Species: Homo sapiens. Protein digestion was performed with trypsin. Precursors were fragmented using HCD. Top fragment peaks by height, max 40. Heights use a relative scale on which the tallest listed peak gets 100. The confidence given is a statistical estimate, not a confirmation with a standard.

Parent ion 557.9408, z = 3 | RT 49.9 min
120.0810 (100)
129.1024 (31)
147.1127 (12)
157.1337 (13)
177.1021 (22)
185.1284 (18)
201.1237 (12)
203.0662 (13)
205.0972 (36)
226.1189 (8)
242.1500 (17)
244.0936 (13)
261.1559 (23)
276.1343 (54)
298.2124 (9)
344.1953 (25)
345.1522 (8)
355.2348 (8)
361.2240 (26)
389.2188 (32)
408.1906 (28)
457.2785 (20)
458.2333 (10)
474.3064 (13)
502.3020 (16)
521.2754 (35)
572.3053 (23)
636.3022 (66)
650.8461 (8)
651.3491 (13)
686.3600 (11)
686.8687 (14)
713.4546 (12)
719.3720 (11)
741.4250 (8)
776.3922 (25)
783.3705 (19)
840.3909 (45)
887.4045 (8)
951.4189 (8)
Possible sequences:
#1 FGALLSDQGFDLM(ox)NK - 99%
Molecular formula: C74H114N18O24S
Calculated monoisotopic mass: 1670.7974 Da
Mass error: +1.9 ppm
Bonds covered: 11 of 14
Neutral mass: 1670.801 Da
Residues the ladder does not order: F1-G2, S6-Q8
Labelled peaks: 120.0810 immonium F, 129.1024 y1-H2O, 147.1127 y1, 157.1337 AL-CO internal, 177.1021 a2, 185.1284 AL internal, 201.1237 LS internal, 203.0662 SD internal, 205.0972 b2, 242.1500 GAL internal, 244.0936 DQ internal, 261.1559 y2, 276.1343 b3, 298.2124 ALL internal, 344.1953 y3-CH4SO, 355.2348 GALL internal, 361.2240 a4, 389.2188 b4, 408.1906 y3, 457.2785 y4-CH4SO, 474.3064 a5, 502.3020 b5, 521.2754 y4, 572.3053 y5-CH4SO, 636.3022 y5, 719.3720 y6-CH4SO, 776.3922 y7-CH4SO, 783.3705 y6, 840.3909 y7, 951.4189 y8-NH3